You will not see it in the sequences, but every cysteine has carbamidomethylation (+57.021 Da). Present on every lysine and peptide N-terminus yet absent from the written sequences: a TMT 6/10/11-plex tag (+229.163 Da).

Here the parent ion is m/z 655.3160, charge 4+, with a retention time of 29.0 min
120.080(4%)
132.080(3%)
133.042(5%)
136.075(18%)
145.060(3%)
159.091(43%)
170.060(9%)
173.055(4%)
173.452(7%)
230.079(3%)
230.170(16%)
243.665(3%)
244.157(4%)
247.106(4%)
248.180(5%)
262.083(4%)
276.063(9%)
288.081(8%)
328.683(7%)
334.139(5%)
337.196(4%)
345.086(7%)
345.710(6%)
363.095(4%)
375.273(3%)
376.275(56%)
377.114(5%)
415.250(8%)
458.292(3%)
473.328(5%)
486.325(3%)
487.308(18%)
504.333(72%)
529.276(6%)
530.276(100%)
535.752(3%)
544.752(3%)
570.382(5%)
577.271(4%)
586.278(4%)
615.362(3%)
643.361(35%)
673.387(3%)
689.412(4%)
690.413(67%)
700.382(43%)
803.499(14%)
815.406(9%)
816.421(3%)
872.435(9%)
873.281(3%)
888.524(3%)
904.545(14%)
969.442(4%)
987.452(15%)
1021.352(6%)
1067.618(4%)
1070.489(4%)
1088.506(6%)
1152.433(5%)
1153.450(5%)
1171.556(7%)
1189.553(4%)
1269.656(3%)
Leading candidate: GGADLGN(+0.98)GDTTCDSYTLWQK, probability 0.99
Monoisotopic mass: 2617.2372 Da
Precursor error: -0.9 ppm
Explained intensity: 84%
Cleavages seen: 15 of 19
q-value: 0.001
Measured neutral mass: 2617.235 Da
Ion assignments:
  530.276 b4
  504.333 y2
  690.413 y3
  376.275 y1
  700.382 b6
  159.091 imm. W
  643.361 b5
  136.075 imm. Y
  487.308 y2-NH3
  230.170 tag ion
  987.452 b9
  803.499 y4
  904.545 y5
  815.406 b7
  872.435 b8
  276.063 internal CD
  288.081 internal N(+0.98)GD
  415.250 b3
  345.086 internal CDS-H2O
  345.710 y3++
  529.276 internal TLWQ
  1088.506 b10
  377.114 internal TCD
  133.042 imm. C(cam)
  173.055 internal GN(+0.98)
  363.095 internal CDS
  1189.553 b11
  244.157 y2-NH3++
  969.442 b9-H2O
  262.083 internal TC
  1070.489 b10-H2O
  337.196 y3-NH3++
  145.060 internal GN(+0.98)-CO
  486.325 y2-H2O
  1269.656 y8
  673.387 y3-NH3
  230.079 internal GN(+0.98)G
  615.362 a5

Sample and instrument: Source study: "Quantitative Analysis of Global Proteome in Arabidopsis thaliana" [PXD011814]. Source species: Arabidopsis thaliana. Recorded for this sample: material: seedling. Protease used: trypsin. Spectra were acquired by HCD fragmentation; the instrument was Q Exactive.